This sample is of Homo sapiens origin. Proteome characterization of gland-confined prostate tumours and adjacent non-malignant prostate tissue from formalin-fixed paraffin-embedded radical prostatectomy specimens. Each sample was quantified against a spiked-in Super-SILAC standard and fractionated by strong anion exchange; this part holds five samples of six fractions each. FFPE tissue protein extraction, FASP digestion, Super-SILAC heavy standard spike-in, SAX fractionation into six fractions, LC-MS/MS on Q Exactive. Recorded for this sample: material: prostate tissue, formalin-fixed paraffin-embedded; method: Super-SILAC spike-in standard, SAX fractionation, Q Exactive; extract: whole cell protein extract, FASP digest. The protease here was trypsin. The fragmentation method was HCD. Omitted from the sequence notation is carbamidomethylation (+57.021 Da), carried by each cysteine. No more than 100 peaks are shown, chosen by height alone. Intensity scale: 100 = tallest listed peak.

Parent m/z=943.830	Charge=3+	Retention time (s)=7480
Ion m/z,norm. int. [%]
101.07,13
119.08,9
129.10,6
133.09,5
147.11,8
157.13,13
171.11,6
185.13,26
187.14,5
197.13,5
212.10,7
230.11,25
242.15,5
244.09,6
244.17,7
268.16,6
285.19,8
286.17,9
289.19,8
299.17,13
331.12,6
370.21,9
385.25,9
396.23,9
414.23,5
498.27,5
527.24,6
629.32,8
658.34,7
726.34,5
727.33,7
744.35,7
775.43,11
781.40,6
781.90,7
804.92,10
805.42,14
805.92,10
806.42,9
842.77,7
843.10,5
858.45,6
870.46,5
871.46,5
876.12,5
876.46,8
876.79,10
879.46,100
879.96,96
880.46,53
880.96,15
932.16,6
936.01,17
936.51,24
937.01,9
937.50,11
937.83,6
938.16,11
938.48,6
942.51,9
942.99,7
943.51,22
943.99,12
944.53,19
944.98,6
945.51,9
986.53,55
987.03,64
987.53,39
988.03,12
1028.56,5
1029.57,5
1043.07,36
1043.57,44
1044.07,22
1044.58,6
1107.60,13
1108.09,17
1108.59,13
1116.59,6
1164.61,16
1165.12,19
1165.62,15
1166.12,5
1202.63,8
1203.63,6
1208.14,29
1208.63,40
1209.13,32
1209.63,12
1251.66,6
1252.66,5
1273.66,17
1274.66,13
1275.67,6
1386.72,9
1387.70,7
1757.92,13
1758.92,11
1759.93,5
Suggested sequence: LATQSNEITIPVTFESRAQLGGPEAAK isolated at M+1
Confidence: 0.90
Also possible: none close
Monoisotopic mass: 2827.4716 Da
Explained intensity: 74%
Organism: Homo sapiens
Residues the ladder does not order: L1-A2, P11-V12, T13-A18, Q19-L20, G21-E24
Peak assignments:
m/z 101.07: immonium Q
m/z 129.10: y1-H2O
m/z 147.11: y1
m/z 157.13: a2
m/z 171.11: int. LG
m/z 185.13: b2
m/z 197.13: int. PV
m/z 212.10: int. GGP
m/z 230.11: int. TQ
m/z 242.15: int. QL
m/z 244.09: int. NE
m/z 268.16: b3-H2O
m/z 286.17: b3
m/z 289.19: y3
m/z 299.17: int. QLG
m/z 331.12: int. SNE
m/z 370.21: int. AQLG
m/z 396.23: b4-H2O
m/z 414.23: b4
m/z 629.32: y7
m/z 726.34: b7-H2O
m/z 727.33: b7-NH3
m/z 744.35: b7
m/z 781.40: y15²⁺
m/z 781.90: y15²⁺ M+1
m/z 870.46: y9
m/z 879.46: y17²⁺
m/z 879.96: y17²⁺ M+1
m/z 880.46: y17²⁺ M+2
m/z 880.96: y17²⁺ M+3
m/z 936.01: y18²⁺
m/z 936.51: y18²⁺ M+1
m/z 937.01: y18²⁺ M+2
m/z 986.53: y19²⁺
m/z 987.03: y19²⁺ M+1
m/z 987.53: y19²⁺ M+2
m/z 988.03: y19²⁺ M+3
m/z 1043.07: y20²⁺
m/z 1043.57: y20²⁺ M+1
m/z 1044.07: y20²⁺ M+2
m/z 1044.58: y20²⁺ M+3
m/z 1107.60: y21²⁺
m/z 1108.09: y21²⁺ M+1
m/z 1108.59: y21²⁺ M+2
m/z 1164.61: y22²⁺
m/z 1165.12: y22²⁺ M+1
m/z 1165.62: y22²⁺ M+2
m/z 1166.12: y22²⁺ M+3
m/z 1208.14: y23²⁺
m/z 1208.63: y23²⁺ M+1
m/z 1209.13: y23²⁺ M+2
m/z 1209.63: y23²⁺ M+3
m/z 1757.92: y17
m/z 1758.92: y17 M+1
m/z 1759.93: y17 M+2